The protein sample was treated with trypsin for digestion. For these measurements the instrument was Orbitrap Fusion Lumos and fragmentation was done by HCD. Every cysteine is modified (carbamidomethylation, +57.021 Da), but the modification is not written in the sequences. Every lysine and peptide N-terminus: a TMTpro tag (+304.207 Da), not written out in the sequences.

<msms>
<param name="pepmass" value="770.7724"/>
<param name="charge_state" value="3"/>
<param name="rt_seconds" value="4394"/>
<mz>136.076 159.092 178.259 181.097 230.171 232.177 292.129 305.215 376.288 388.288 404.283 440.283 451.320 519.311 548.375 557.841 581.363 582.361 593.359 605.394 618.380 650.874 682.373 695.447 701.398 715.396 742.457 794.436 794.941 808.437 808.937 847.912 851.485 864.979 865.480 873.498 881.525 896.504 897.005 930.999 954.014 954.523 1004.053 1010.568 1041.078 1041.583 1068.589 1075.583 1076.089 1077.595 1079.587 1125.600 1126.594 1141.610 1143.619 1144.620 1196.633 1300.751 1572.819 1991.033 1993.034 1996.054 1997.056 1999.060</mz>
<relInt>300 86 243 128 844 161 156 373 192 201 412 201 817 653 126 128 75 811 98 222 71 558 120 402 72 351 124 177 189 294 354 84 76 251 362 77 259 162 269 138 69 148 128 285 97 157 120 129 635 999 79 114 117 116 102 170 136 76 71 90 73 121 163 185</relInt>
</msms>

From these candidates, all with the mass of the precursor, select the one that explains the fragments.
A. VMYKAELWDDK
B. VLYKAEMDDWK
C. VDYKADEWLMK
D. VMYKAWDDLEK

C
In terms of matched b and y ions, the counts are 3 for A, 3 for B, 19 for C and 3 for D.

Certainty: 99%
Peaks accounted for:
y1 451.32
y2 582.36
y3 695.45
y4 881.53
y5 1010.57
y6 1125.60
y7 1196.63
y9++ 896.50
y10++ 954.01
b1 404.28
b2 519.31
b3 682.37
b4++ 557.84
b5++ 593.36
b6 1300.75
b6++ 650.87
b7++ 715.40
b8++ 808.44
b9++ 864.98
a1 376.29
immonium Y 136.08
immonium W 159.09
whole tag 305.22
b8++ isotope 808.94
b9++ isotope 865.48
y9++ isotope 897.01
y10++ isotope 954.52
y6 isotope 1126.59